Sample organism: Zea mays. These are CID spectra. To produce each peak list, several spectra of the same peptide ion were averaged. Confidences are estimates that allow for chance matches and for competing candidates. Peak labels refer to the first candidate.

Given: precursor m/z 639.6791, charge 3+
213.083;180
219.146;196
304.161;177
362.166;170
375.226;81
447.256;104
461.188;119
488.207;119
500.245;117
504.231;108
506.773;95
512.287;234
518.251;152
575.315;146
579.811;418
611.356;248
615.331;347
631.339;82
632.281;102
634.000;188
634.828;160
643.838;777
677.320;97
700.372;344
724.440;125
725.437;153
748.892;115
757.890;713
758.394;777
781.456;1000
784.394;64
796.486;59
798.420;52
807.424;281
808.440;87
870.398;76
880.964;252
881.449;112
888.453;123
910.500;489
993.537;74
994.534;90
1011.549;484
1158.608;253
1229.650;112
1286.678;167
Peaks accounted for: y3 375.226 | y4 512.287 | y5 611.356 | y6 724.440 | y7 781.456 | y8 910.500 | y9 1011.549 | y10 1158.608 | y10++ 579.811 | y11 1229.650 | y11++ 615.331 | y12 1286.678 | y12++ 643.838 | y13++ 700.372 | y14++ 757.890 | y15++ 807.424 | y16++ 880.964 | b3 304.161 | b5 518.251 | b6 631.339 | y9-H2O 993.537 | y9-NH3 994.534 | y12-H2O++ 634.828 | y14-H2O++ 748.892 | y15-H2O++ 798.420 | b5-H2O 500.245 | b9-H2O 888.453 | parent-NH3+++ 634.000 | internal-FVD 362.166 | y14++ 13C 758.394
Call: GVFVDIGAFTEGLVHISR (confidence 99%)
Monoisotopic mass: 1916.0156 Da
Matched intensity: 83%
Residues whose order the peaks leave open: G1-V2, I16-R18